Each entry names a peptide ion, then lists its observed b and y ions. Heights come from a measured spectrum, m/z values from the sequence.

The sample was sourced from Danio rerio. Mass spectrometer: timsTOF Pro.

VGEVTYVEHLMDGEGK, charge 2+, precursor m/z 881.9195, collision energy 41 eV
204.134  0.564 <y2>
286.140  1.000 <b3>
333.177  0.179 <y3>
385.208  0.436 <b4>
390.198  0.603 <y4>
486.256  0.269 <b5>
505.225  0.256 <y5>
636.266  0.526 <y6>
649.319  0.269 <b6>
748.388  0.372 <b7>
749.350  0.167 <y7>
877.430  0.897 <b8>
886.409  0.872 <y8>
1014.489  0.410 <b9>
1015.451  0.603 <y9>
1114.520  0.321 <y10>
1127.573  0.115 <b10>
1277.583  0.192 <y11>
1378.631  0.397 <y12>

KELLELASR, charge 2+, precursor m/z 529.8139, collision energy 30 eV
258.145  0.378 <b2>
262.151  0.112 <y2>
333.188  0.538 <y3>
371.229  0.183 <b3>
446.272  0.371 <y4>
484.313  0.558 <b4>
575.315  0.618 <y5>
613.356  0.088 <b5>
688.399  0.625 <y6>
726.440  0.155 <b6>
797.477  0.036 <b7>
801.483  1.000 <y7>
884.509  0.076 <b8>
930.525  0.215 <y8>

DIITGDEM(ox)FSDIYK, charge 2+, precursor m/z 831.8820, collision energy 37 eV
229.118  0.426 <b2>
310.176  0.537 <y2>
342.202  1.000 <b3>
423.260  0.228 <y3>
443.250  0.315 <b4>
500.271  0.315 <b5>
538.287  0.370 <y4>
615.298  0.130 <b6>
625.319  0.407 <y5>
744.341  0.173 <b7>
772.388  0.210 <y6>
891.376  0.074 <b8>
919.423  0.216 <y7>
1038.445  0.161 <b9>
1048.466  0.167 <y8>
1163.493  0.062 <y9>
1220.514  0.154 <y10>
1240.504  0.062 <b11>
1321.562  0.062 <y11>
1434.646  0.117 <y12>

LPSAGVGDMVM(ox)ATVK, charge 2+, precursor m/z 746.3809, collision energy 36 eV
211.144  0.124 <b2>
246.181  0.270 <y2>
298.176  0.202 <b3>
347.229  0.315 <y3>
369.213  0.416 <b4>
418.266  0.528 <y4>
426.235  1.000 <b5>
525.303  0.775 <b6>
565.301  0.225 <y5>
582.325  0.483 <b7>
664.370  0.371 <y6>
697.352  0.326 <b8>
795.410  0.214 <y7>
828.392  0.112 <b9>
910.437  0.517 <y8>
927.460  0.225 <b10>
967.459  0.202 <y9>
1066.527  0.225 <y10>
1123.549  0.360 <y11>
1145.533  0.124 <b12>
1194.586  0.101 <y12>
1281.618  0.281 <y13>

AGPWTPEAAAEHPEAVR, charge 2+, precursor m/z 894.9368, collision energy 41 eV
345.224  0.544 <y3>
412.198  0.882 <b4>
474.267  0.647 <y4>
513.246  0.177 <b5>
571.320  0.897 <y5>
610.298  0.559 <b6>
708.379  0.147 <y6>
739.341  0.750 <b7>
810.378  0.662 <b8>
837.421  1.000 <y7>
881.415  0.765 <b9>
908.458  0.485 <y8>
952.452  0.559 <b10>
979.496  0.647 <y9>
1050.533  0.588 <y10>
1081.495  0.147 <b11>
1179.575  0.265 <y11>
1218.554  0.676 <b12>
1276.628  0.147 <y12>
1377.676  0.147 <y13>
1563.755  0.162 <y14>

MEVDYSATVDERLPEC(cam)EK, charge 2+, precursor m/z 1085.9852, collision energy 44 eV
261.090  1.000 <b2>
360.159  0.210 <b3>
436.186  0.774 <y3>
475.186  0.258 <b4>
565.229  0.532 <y4>
638.249  0.452 <b5>
662.281  0.661 <y5>
725.281  0.323 <b6>
775.365  0.436 <y6>
796.318  0.371 <b7>
897.366  0.693 <b8>
931.467  0.693 <y7>
1060.509  0.290 <y8>
1111.461  0.339 <b10>
1175.536  0.145 <y9>
1274.604  0.484 <y10>
1533.721  0.323 <y13>

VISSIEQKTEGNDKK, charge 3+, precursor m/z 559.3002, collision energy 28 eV
213.160  0.123 <b2>
275.208  0.057 <y2>
281.153  0.054 <y5^2>
300.192  0.014 <b3>
387.224  0.072 <b4>
390.235  0.029 <y3>
460.246  0.071 <y8^2>
500.308  0.049 <b5>
504.278  0.069 <y4>
524.275  0.071 <y9^2>
561.299  0.046 <y5>
588.796  0.074 <y10^2>
645.338  0.065 <y11^2>
688.854  0.105 <y12^2>
690.342  0.062 <y6>
732.370  1.000 <y13^2>
757.409  0.054 <b7>
788.912  0.117 <y14^2>
791.389  0.226 <y7>
919.484  0.118 <y8>
1047.543  0.037 <y9>
1176.585  0.038 <y10>
1289.670  0.071 <y11>

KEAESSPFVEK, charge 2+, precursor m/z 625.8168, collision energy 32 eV
258.145  1.000 <b2>
276.155  0.559 <y2>
329.182  0.706 <b3>
375.224  0.926 <y3>
458.225  0.618 <b4>
545.257  0.456 <b5>
619.345  0.750 <y5>
632.289  0.779 <b6>
706.377  0.647 <y6>
729.341  0.721 <b7>
793.409  0.500 <y7>
876.410  0.868 <b8>
922.452  0.412 <y8>
975.478  0.485 <b9>
993.489  0.838 <y9>
1104.521  0.338 <b10>
1122.531  0.706 <y10>

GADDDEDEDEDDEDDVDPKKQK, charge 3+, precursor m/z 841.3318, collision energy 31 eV
244.093  0.099 <b3>
275.171  0.121 <y2>
314.711  0.659 <y5^2>
359.120  0.428 <b4>
372.224  0.483 <y6^2>
421.758  0.099 <y7^2>
474.147  0.417 <b5>
479.272  0.758 <y8^2>
531.361  0.264 <y4>
536.785  0.406 <y9^2>
603.189  0.220 <b6>
628.414  0.275 <y5>
716.334  0.297 <y12^2>
718.216  0.472 <b7>
780.855  1.000 <y13^2>
838.368  0.428 <y14^2>
842.509  0.154 <y7>
902.890  0.461 <y15^2>
960.403  0.297 <y16^2>
1024.924  0.472 <y17^2>
1082.438  0.670 <y18^2>
1091.328  0.110 <b10>
1139.951  0.461 <y19^2>
1188.441  0.253 <b21^2>
1197.465  0.461 <y20^2>

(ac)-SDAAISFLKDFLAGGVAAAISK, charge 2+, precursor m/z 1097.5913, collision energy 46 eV
234.145  0.526 <y2>
245.077  0.171 <b2>
316.114  0.631 <b3>
347.229  0.960 <y3>
387.151  0.803 <b4>
418.266  0.382 <y4>
489.303  0.421 <y5>
500.235  1.000 <b5>
560.340  0.132 <y6>
587.267  0.710 <b6>
659.409  0.619 <y7>
716.430  0.658 <y8>
773.452  0.329 <y9>
844.489  0.118 <y10>
847.420  0.132 <b8>
957.573  0.447 <y11>
1104.641  0.132 <y12>
1237.610  0.316 <b11>

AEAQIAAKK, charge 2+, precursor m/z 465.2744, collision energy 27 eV
417.282  0.333 <y4>
530.366  0.810 <y5>
584.304  1.000 <b6>
658.425  0.214 <y6>
729.462  0.857 <y7>

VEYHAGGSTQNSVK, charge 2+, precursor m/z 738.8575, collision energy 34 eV
229.118  0.894 <b2>
246.181  0.306 <y2>
333.213  0.482 <y3>
447.256  0.518 <y4>
529.241  0.541 <b4>
575.315  0.129 <y5>
600.278  0.306 <b5>
657.299  0.988 <b6>
676.362  0.224 <y6>
714.321  0.247 <b7>
763.394  0.247 <y7>
801.353  0.118 <b8>
820.416  0.718 <y8>
877.437  0.259 <y9>
948.474  1.000 <y10>
1030.459  0.424 <b10>
1085.533  0.271 <y11>
1144.502  0.553 <b11>
1231.534  0.141 <b12>
1330.602  0.259 <b13>

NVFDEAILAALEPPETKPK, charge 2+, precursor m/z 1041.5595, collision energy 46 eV
244.166  0.281 <y2>
361.187  0.393 <b3>
473.308  0.067 <y4>
476.214  0.332 <b4>
602.351  0.056 <y5>
605.257  0.315 <b5>
676.294  0.635 <b6>
699.404  0.185 <y6>
789.378  0.242 <b7>
796.456  1.000 <y7>
902.462  0.062 <b8>
925.499  0.697 <y8>
973.499  0.219 <b9>
1038.583  0.214 <y9>
1044.536  0.118 <b10>
1109.620  0.191 <y10>
1157.620  0.141 <b11>
1180.657  0.067 <y11>
1286.663  0.067 <b12>
1293.741  0.067 <y12>
1406.825  0.174 <y13>
1477.862  0.112 <y14>
1606.905  0.281 <y15>

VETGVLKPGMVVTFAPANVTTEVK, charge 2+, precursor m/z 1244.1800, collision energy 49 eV
375.224  0.527 <y3>
387.187  0.284 <b4>
476.271  0.135 <y4>
486.256  0.541 <b5>
577.319  0.311 <y5>
599.340  0.892 <b6>
676.388  0.838 <y6>
727.435  1.000 <b7>
790.430  0.311 <y7>
824.488  0.149 <b8>
881.509  0.311 <b9>
958.520  0.378 <y9>
1012.550  0.608 <b10>
1029.557  0.135 <y10>
1111.618  0.500 <b11>
1277.674  0.514 <y12>
1376.742  0.771 <y13>